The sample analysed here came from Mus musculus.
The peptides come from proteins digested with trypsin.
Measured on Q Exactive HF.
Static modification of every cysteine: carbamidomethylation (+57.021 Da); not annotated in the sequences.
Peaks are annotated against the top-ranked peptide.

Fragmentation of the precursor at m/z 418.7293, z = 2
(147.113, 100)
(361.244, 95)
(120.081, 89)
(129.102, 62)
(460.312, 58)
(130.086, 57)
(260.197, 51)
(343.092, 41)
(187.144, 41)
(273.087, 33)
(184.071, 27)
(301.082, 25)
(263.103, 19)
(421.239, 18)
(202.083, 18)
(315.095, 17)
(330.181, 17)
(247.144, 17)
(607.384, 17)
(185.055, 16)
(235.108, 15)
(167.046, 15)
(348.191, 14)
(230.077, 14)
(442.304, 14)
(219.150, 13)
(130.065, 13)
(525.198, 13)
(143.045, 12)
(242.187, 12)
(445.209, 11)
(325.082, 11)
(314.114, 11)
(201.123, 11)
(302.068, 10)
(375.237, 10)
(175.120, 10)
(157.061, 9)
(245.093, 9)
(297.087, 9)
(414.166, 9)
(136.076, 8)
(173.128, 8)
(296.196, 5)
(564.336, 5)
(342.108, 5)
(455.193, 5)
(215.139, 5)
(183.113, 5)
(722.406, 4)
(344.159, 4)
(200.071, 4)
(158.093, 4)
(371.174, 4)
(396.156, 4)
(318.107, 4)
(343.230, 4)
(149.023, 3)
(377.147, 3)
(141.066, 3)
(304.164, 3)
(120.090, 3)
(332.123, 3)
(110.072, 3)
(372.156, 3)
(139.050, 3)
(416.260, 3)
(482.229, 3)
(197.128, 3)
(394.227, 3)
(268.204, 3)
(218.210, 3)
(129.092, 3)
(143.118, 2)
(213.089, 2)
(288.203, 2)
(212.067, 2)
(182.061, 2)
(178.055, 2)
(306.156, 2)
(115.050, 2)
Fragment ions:
| m/z | ion |
|---|---|
| 147.113 | y1 +K |
| 260.197 | y2 +L |
| 361.244 | y3 +T |
| 460.312 | y4 +V |
| 607.384 | y5 +F |
| 722.406 | y6 +D |
| 230.077 | b2 +ND |
| 377.147 | b3 +F |
| 129.102 | y1-H2O |
| 130.086 | y1-NH3 |
| 242.187 | y2-H2O |
| 343.230 | y3-H2O |
| 442.304 | y4-H2O |
| 212.067 | b2-H2O |
| 202.083 | a2 |
| 173.128 | int VT-CO |
| 183.113 | int VT-H2O |
| 187.144 | int TL-CO |
| 197.128 | int TL-H2O |
| 201.123 | int VT |
| 215.139 | int TL |
| 219.150 | int FV-CO |
| 235.108 | int DF-CO |
| 247.144 | int FV |
| 263.103 | int DF |
| 330.181 | int FVT-H2O |
| 348.191 | int FVT |
| 120.081 | imm F |
Assignment: NDFVTLK (prob. 80%); or NDFVTIK (prob. 15%)
The sequence fits with Ile and with Leu.
Observed mass: 835.444 Da